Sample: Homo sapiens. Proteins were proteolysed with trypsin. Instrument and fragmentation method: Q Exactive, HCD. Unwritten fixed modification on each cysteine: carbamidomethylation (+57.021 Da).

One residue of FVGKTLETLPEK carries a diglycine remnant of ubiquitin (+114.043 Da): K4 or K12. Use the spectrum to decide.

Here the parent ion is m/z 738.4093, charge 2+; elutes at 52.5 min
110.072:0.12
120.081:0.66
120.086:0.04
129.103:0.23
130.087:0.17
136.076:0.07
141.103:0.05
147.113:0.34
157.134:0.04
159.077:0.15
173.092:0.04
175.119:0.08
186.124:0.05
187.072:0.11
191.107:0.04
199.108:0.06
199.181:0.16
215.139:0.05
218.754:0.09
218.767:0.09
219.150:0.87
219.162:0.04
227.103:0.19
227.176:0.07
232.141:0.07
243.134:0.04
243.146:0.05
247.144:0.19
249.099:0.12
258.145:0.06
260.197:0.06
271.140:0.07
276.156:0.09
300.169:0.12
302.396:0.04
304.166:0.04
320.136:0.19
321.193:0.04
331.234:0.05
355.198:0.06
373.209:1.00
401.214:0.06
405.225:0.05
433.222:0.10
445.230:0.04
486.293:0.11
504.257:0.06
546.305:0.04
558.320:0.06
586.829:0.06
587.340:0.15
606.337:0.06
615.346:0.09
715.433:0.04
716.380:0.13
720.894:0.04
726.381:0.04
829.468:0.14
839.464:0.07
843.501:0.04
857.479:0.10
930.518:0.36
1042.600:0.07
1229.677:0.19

The modification resides on K4; written in full, FVGK[GG]TLETLPEK. Checked against y1 at 147.113, y3 at 373.209 and y8 at 930.518: K4 fits, no fit for K12.

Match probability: 0.99
Peak assignments: imm(F) = 120.08, y1-H2O = 129.10, y1-NH3 = 130.09, y1 = 147.11, internal-PE-CO = 199.11, internal-TL = 215.14, a2 = 219.15, internal-PE = 227.10, internal-LE = 243.13, b2 = 247.14, y2-H2O = 258.15, y2 = 276.16, internal-GK[GG] = 300.17, b3 = 304.17, y3-H2O = 355.20, y3 = 373.21, internal-GK[GG]T = 401.21, internal-TLET = 445.23, y4 = 486.29, b4 = 546.31, y9++ = 586.83, y5 = 587.34, y10-H2O++ = 606.34, y10++ = 615.35, y6 = 716.38, y7 = 829.47, y8 = 930.52, y10 = 1229.68